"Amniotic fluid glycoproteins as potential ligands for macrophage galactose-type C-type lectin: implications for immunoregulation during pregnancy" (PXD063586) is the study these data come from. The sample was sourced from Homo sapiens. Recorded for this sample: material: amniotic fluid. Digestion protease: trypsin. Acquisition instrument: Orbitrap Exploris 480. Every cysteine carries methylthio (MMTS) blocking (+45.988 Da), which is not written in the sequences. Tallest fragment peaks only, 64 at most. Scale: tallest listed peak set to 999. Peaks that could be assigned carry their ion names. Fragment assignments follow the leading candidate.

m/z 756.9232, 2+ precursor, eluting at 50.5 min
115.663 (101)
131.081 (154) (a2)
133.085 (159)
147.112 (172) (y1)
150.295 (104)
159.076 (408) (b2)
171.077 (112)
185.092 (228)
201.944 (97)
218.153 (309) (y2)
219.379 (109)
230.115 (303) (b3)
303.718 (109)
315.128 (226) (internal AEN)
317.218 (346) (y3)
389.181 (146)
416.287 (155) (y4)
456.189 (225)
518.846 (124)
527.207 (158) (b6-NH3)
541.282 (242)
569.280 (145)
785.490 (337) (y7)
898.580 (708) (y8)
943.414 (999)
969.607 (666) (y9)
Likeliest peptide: SAAENAALQQLVVAK
Reliability: 0.99
Close rivals: none
Cleavages seen: 9 of 14
From protein: Pulmonary surfactant-associated protein D (SFTPD, P35247)
Precursor neutral mass: 1511.832 Da